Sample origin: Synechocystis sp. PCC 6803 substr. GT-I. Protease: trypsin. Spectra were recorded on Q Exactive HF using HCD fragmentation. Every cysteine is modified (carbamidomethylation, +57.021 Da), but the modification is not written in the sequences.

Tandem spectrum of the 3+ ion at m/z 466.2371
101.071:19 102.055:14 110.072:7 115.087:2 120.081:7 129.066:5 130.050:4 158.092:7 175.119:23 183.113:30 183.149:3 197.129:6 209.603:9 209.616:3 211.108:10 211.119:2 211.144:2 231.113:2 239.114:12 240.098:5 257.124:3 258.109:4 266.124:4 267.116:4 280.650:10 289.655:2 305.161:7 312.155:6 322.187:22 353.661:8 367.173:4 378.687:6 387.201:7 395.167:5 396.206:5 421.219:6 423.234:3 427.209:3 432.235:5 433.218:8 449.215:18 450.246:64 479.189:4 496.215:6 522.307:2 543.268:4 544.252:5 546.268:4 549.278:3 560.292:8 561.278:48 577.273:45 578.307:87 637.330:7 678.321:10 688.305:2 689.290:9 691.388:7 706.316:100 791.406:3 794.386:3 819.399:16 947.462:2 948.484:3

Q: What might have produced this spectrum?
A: [Gln->pyro-Glu]-QVTHQEIQQFR (high)

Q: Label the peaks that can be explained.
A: 101.071: Q immonium, 102.055: E immonium, 110.072: H immonium, 120.081: F immonium, 158.092: y(1)-NH3, 175.119: y(1), 183.113: a(2), 211.108: b(2), 211.119: internal TH-CO, 239.114: internal TH, 240.098: internal QE-H2O, 257.124: internal QQ, 258.109: internal QE, 266.124: internal HQ, 289.655: y(4)++, 305.161: y(2)-NH3, 312.155: b(3), 322.187: y(2), 353.661: b(6)++, 367.173: internal THQ, 395.167: internal HQE, 396.206: y(9)+++, 421.219: a(4), 432.235: y(3)-H2O, 433.218: y(3)-NH3, 449.215: b(4), 450.246: y(3), 496.215: internal THQE, 549.278: a(5), 560.292: y(4)-H2O, 561.278: y(4)-NH3, 577.273: b(5), 578.307: y(4), 678.321: a(6), 688.305: b(6)-H2O, 689.290: b(6)-NH3, 691.388: y(5), 706.316: b(6), 791.406: a(7), 819.399: b(7), 947.462: b(8), 948.484: y(7)